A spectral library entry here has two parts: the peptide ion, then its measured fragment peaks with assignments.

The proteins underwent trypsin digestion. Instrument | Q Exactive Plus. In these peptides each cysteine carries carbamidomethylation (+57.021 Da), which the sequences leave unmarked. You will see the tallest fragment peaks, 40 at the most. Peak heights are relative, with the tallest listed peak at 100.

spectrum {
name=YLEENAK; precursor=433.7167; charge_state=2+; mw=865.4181
| mz | Relative intensity | ion |
| ----- | ----- | ----- |
| 70.066 | 27 |  |
| 72.082 | 5 |  |
| 84.081 | 8 | imm. K-NH3 |
| 86.097 | 25 | imm. L/I |
| 98.985 | 37 |  |
| 110.072 | 5 |  |
| 115.087 | 6 |  |
| 120.081 | 4 |  |
| 129.102 | 11 | y1-H2O |
| 136.076 | 100 | imm. Y |
| 143.081 | 5 |  |
| 147.113 | 6 | y1 |
| 161.027 | 14 |  |
| 171.113 | 4 |  |
| 175.119 | 11 |  |
| 204.134 | 5 |  |
| 208.953 | 9 |  |
| 210.950 | 14 |  |
| 217.137 | 9 |  |
| 249.160 | 45 | a2 |
| 256.129 | 4 |  |
| 257.132 | 7 |  |
| 277.155 | 7 | b2 |
| 328.169 | 9 |  |
| 332.192 | 7 | y3 |
| 355.123 | 5 |  |
| 369.224 | 10 |  |
| 461.236 | 9 | y4 |
| 523.248 | 5 |  |
| 572.266 | 13 | y5-H2O |
| 590.278 | 50 | y5 |
| 609.298 | 5 |  |
| 620.299 | 21 |  |
| 666.321 | 9 |  |
| 667.308 | 4 |  |
| 703.361 | 28 | y6 |
| 724.412 | 6 |  |
| 751.359 | 4 |  |
| 763.372 | 25 |  |
| 831.350 | 5 |  |
}
ID confidence: 99%

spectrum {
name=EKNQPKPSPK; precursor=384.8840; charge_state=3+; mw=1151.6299
| mz | Relative intensity | ion |
| ----- | ----- | ----- |
| 84.045 | 10 | imm. E-H2O |
| 84.081 | 40 | imm. K-NH3 |
| 86.097 | 10 |  |
| 102.055 | 8 | a1 |
| 110.072 | 20 |  |
| 112.087 | 6 |  |
| 129.102 | 63 | y1-H2O |
| 130.086 | 13 | y1-NH3 |
| 136.062 | 4 |  |
| 147.113 | 17 | y1 |
| 158.093 | 6 |  |
| 175.119 | 10 |  |
| 226.155 | 13 | y2-H2O |
| 240.134 | 8 | b2-H2O |
| 244.165 | 18 | y2 |
| 249.098 | 5 |  |
| 267.108 | 6 |  |
| 354.178 | 6 | b3-H2O |
| 356.240 | 8 |  |
| 367.207 | 10 |  |
| 368.191 | 4 |  |
| 371.203 | 5 | int KNQ |
| 401.846 | 14 |  |
| 410.239 | 8 | y4-H2O |
| 428.250 | 12 | y4 |
| 437.228 | 4 |  |
| 437.729 | 6 |  |
| 448.252 | 7 | y8^2+ |
| 465.212 | 4 |  |
| 482.235 | 8 | b4-H2O |
| 510.193 | 8 |  |
| 519.287 | 6 |  |
| 579.284 | 4 | b5-H2O |
| 623.275 | 5 |  |
| 632.318 | 6 |  |
| 653.397 | 4 | y6 |
| 668.380 | 4 |  |
| 767.463 | 44 |  |
| 891.462 | 7 | b8-H2O |
| 1134.625 | 100 |  |
}
ID confidence: 99%

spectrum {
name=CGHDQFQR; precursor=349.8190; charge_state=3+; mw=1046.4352
| mz | Relative intensity | ion |
| ----- | ----- | ----- |
| 84.045 | 49 | imm. Q-NH3 |
| 84.081 | 13 |  |
| 86.097 | 24 |  |
| 88.040 | 16 | imm. D |
| 90.001 | 21 |  |
| 101.072 | 21 | imm. Q |
| 110.072 | 62 | imm. H |
| 116.017 | 14 |  |
| 120.081 | 84 | imm. F |
| 129.066 | 13 |  |
| 129.102 | 13 |  |
| 133.043 | 24 | a1 |
| 147.113 | 16 |  |
| 158.093 | 13 | y1-NH3 |
| 175.119 | 60 | y1 |
| 195.088 | 24 | int GH |
| 235.576 | 16 | b4^2+ |
| 244.090 | 16 | int DQ |
| 253.093 | 9 | int HD |
| 274.187 | 22 |  |
| 286.151 | 59 | y2-NH3 |
| 303.177 | 100 | y2 |
| 310.097 | 11 |  |
| 338.090 | 18 |  |
| 355.116 | 18 | b3 |
| 423.197 | 13 |  |
| 450.245 | 53 | y3 |
| 453.118 | 25 |  |
| 470.144 | 37 | b4 |
| 561.276 | 29 | y4-NH3 |
| 578.306 | 19 | y4 |
| 581.177 | 14 | b5-NH3 |
| 665.211 | 77 |  |
| 683.224 | 24 |  |
| 693.333 | 27 | y5 |
| 697.343 | 43 |  |
| 830.387 | 18 | y6 |
| 852.372 | 17 |  |
| 870.383 | 15 | y7-NH3 |
| 887.412 | 20 | y7 |
}
ID confidence: 99%